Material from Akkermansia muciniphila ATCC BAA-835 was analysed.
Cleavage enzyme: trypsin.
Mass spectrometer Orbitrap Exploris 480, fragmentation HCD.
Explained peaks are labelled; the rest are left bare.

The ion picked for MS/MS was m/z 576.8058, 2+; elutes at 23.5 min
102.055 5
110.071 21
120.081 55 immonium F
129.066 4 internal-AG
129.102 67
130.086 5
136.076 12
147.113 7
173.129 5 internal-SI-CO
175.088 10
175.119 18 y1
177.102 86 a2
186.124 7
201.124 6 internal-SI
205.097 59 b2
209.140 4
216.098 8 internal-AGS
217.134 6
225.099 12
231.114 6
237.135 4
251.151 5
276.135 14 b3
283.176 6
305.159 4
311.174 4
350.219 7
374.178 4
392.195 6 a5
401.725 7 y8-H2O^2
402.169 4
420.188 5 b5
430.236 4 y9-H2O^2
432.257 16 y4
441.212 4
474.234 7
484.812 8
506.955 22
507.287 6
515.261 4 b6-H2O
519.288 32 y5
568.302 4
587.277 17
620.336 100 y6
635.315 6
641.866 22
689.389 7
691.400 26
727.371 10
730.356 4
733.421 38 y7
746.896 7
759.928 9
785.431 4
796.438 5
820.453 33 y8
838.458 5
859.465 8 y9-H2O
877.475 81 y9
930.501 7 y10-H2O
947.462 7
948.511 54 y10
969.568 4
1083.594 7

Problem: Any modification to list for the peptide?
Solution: No, there is none to report.

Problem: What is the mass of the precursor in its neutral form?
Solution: The value is 1151.597 Da, the product of (m/z − 1.00728) and 2.

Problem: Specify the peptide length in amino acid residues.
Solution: The peptide is 12 residues long.

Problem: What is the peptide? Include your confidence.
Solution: GFAGSITSGSIR, 99%

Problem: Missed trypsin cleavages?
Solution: Missed cleavages: none.

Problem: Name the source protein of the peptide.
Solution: Sulfate adenylyltransferase subunit 1 (cysN, B2URN7), residues 250 to 261.

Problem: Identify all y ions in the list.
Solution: y1, y4, y5, y6, y7, y8, y9 and y10.